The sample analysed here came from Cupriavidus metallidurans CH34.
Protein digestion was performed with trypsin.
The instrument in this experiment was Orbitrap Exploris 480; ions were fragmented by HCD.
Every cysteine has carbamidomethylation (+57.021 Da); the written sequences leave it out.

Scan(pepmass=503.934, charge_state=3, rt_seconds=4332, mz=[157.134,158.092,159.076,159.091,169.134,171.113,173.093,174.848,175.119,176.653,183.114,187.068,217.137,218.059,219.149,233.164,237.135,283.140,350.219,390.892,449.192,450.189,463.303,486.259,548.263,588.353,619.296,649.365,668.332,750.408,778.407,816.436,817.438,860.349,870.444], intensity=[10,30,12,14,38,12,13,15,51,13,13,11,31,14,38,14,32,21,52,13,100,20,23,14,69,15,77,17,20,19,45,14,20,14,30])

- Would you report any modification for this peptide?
  No, nothing to report.

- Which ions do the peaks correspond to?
  y1-NH3 (158.092), internal AV (171.113), y1 (175.119), internal GC (218.059), b2 (237.135), b3 (350.219), y4 (449.192), b4 (463.303), y5 (548.263), y6 (619.296), b6 (649.365), b13 2+ (668.332), b7 (778.407)

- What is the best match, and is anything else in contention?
  VHLIADEIAVGCGR (99%)

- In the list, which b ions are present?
  b2, b3, b4, b6, b7 and b13.

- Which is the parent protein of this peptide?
  Adenosylmethionine-8-amino-7-oxononanoate aminotransferase (bioA, Q1LS76), residues 280 to 293.

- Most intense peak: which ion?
  That peak, m/z 449.192, is y4: the last 4 residues (GCGR), charge 1+.

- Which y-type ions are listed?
  y1, y4, y5 and y6.